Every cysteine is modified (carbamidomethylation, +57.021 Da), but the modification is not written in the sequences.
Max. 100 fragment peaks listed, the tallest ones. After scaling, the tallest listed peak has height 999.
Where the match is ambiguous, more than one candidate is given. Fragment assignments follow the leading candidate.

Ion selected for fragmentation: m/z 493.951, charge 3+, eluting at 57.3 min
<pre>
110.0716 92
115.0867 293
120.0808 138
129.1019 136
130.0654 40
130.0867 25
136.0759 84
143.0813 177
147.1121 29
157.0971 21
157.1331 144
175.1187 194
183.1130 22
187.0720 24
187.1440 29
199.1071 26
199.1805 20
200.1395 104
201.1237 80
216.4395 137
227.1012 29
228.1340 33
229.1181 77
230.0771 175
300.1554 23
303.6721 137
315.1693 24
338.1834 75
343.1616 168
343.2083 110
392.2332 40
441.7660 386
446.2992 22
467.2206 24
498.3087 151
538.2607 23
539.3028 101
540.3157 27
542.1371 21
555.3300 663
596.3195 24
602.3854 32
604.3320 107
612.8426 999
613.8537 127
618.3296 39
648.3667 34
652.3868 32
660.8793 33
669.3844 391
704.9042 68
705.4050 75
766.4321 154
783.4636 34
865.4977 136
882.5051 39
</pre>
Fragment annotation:
* 115.0867 = a2
* 143.0813 = b2
* 175.1187 = y1
* 200.1395 = internal NI-CO
* 201.1237 = internal ID-CO
* 228.1340 = internal NI
* 229.1181 = internal ID
* 230.0771 = internal DN
* 300.1554 = internal AID
* 343.1616 = internal IDN
* 343.2083 = y3
* 392.2332 = y7 2+
* 441.7660 = y8 2+
* 467.2206 = b5-H2O
* 498.3087 = y9 2+
* 539.3028 = y5-NH3
* 555.3300 = y10 2+
* 604.3320 = y11-NH3 2+
* 612.8426 = y11 2+
* 652.3868 = y6-NH3
* 669.3844 = y12 2+
* 704.9042 = y13 2+
* 705.4050 = y13 2+ 13C
* 766.4321 = y7-NH3
* 783.4636 = y7
* 865.4977 = y8-NH3
Ranking:
  AAIDNIVNLGRPAR [near certain]
Mods: none | Elemental formula: C63H110N22O19 | Calculated monoisotopic mass: 1478.8318 Da | Protein match: Bifunctional protein PyrR (pyrR, Q8DUP7) | Residues: 108-121 | Taxon: Streptococcus mutans

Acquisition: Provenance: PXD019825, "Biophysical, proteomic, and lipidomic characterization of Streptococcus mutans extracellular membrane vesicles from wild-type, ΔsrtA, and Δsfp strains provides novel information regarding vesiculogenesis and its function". Material from Streptococcus mutans serotype C was analysed. Sample details: material: cytoplasmic membrane; medium: Terleckyj defined medium; genotype: wild type. The sample was digested using trypsin. The instrument in this experiment was Q Exactive HF.